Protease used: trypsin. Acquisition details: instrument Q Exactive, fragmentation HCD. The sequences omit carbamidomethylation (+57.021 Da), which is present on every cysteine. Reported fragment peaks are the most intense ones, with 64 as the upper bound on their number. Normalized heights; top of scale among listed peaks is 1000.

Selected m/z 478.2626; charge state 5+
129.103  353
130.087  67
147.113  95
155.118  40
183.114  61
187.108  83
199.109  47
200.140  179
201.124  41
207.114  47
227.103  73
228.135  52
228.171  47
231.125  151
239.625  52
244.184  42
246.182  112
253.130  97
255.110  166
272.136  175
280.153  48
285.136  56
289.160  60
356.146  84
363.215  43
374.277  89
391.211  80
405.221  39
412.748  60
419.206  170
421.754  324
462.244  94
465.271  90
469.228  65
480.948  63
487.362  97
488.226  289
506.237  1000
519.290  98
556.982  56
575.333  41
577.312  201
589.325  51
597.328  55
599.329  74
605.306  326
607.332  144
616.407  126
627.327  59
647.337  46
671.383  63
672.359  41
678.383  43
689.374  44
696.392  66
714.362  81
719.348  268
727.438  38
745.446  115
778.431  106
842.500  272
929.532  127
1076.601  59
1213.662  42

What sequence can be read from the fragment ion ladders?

With a charge of 5+, the precursor at m/z 478.2626 amounts to 2386.277 Da as a neutral molecule.

y ions in order from the C-terminus, measured from water plus a proton (19.018):
y1 147.113: +128.095 = K
y2 246.182: +99.069 = V
y3 374.277: +128.095 = K
y4 487.362: +113.085 = L/I
y5 616.407: +129.045 = E
y6 745.446: +129.039 = E
y7 842.500: +97.054 = P
y8 929.532: +87.032 = S
y9 1076.601: +147.069 = F
y10 1213.662: +137.061 = H
What remains between the final y ion and the whole peptide (MH+)? 1173.62 = unidentified residues

b series, reading in from the N-terminus, initial value a proton (1.007):
b2 272.136: +271.129 = tentatively D + R, order unknown
b3 419.206: +147.070 = F
b4 506.237: +87.031 = S
b5 605.306: +99.069 = V
b6 719.348: +114.042 = N

The complement of y 1213.662 lies 455.28 from b 719.348: unidentified residues

From these steps alone: (271.129 Da)FSVN(455.28 Da)HFSPEELKVK. L stands for leucine or isoleucine, which have the same mass.

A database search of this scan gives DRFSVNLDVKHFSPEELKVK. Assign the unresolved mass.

Gap 271.129 -> DR (271.128)
Gap 455.28 -> LDVK (455.274)
The peptide's calculated mass is 2386.264 Da.

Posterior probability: 99%
Labelled peaks: 129.103 y1-H2O; 130.087 y1-NH3; 147.113 y1; 187.108 internal SV; 199.109 internal PE-CO; 200.140 internal NL-CO; 227.103 internal PE; 228.135 internal NL; 228.171 y2-H2O; 244.184 y4^2+; 246.182 y2; 255.110 b2-NH3; 272.136 b2; 285.136 internal HF; 356.146 internal PEE; 374.277 y3; 391.211 a3; 405.221 y10^3+; 412.748 y7-H2O^2+; 419.206 b3; 421.754 y7^2+; 465.271 y8^2+; 469.228 internal PEEL; 480.948 y12^3+; 487.362 y4; 488.226 b4-H2O; 506.237 b4; 519.290 y13^3+; 556.982 y14^3+; 577.312 a5; 597.328 internal PEELK; 605.306 b5; 607.332 y10^2+; 616.407 y5; 647.337 b11-H2O^2+; 671.383 y11^2+; 696.392 internal PEELKV; 719.348 b6; 727.438 y6-H2O; 745.446 y6; 778.431 y13^2+; 842.500 y7; 929.532 y8; 1076.601 y9; 1213.662 y10